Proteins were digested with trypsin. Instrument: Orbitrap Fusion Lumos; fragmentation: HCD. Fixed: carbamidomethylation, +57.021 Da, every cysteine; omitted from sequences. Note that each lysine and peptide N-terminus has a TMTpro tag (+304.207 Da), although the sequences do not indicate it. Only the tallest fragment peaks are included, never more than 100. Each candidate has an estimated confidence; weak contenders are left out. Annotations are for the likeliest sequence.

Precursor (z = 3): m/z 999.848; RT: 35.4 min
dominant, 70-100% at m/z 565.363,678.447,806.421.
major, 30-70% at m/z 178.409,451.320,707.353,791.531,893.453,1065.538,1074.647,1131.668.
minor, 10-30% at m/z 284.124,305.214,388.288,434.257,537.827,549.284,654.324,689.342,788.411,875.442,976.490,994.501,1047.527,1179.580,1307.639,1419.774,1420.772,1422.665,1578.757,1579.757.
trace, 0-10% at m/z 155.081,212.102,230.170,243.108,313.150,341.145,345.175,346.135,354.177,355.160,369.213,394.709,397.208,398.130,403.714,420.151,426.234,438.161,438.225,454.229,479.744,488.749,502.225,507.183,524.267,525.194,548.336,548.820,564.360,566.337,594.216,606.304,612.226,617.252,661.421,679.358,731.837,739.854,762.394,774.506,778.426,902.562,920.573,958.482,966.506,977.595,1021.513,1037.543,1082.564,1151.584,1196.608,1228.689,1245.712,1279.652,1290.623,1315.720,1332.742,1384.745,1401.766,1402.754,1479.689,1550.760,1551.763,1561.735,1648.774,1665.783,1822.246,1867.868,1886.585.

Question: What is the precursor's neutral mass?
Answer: Result 2996.522 Da; calc: (m/z − 1.00728) × 3.

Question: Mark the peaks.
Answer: 155.081 [internal GP]; 212.102 [internal GPG]; 243.108 [internal NQ]; 284.124 [internal PGE]; 305.214 [whole tag]; 341.145 [internal GPGE]; 345.175 [internal GTVS]; 346.135 [internal SSNG]; 397.208 [internal PGEI]; 434.257 [b1]; 451.320 [y1]; 537.827 [y7(2+)]; 548.336 [y2-NH3]; 549.284 [b2]; 565.363 [y2]; 566.337 [y8(2+)]; 606.304 [b3]; 661.421 [y3-NH3]; 678.447 [y3]; 679.358 [a4]; 689.342 [b4-H2O]; 707.353 [b4]; 774.506 [y4-NH3]; 778.426 [a5]; 788.411 [b5-H2O]; 791.531 [y4]; 806.421 [b5]; 875.442 [b6-H2O]; 893.453 [b6]; 902.562 [y5-H2O]; 920.573 [y5]; 958.482 [y16-NH3(2+)]; 966.506 [a7]; 976.490 [b7-H2O]; 977.595 [y6]; 994.501 [b7]; 1037.543 [a8]; 1047.527 [b8-H2O]; 1065.538 [b8]; 1074.647 [y7]; 1131.668 [y8]; 1151.584 [a9]; 1179.580 [b9]; 1196.608 [y21(2+)]; 1228.689 [y9-NH3]; 1245.712 [y9]; 1279.652 [a10]; 1290.623 [b10-NH3]; 1307.639 [b10]; 1315.720 [y10-NH3]; 1332.742 [y10]; 1401.766 [y11-H2O]; 1402.754 [y11-NH3]; 1419.774 [y11]; 1420.772 [y11 iso1]; 1422.665 [b11]; 1479.689 [b12]; 1550.760 [a13]; 1551.763 [a13 iso1]; 1561.735 [b13-NH3]; 1578.757 [b13]; 1579.757 [b13 iso1]; 1648.774 [b14-NH3]; 1665.783 [b14]

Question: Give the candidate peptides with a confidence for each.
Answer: EDGTVSTANQN[Deamidated]GVSSNGPGEILNK
Confidence: secure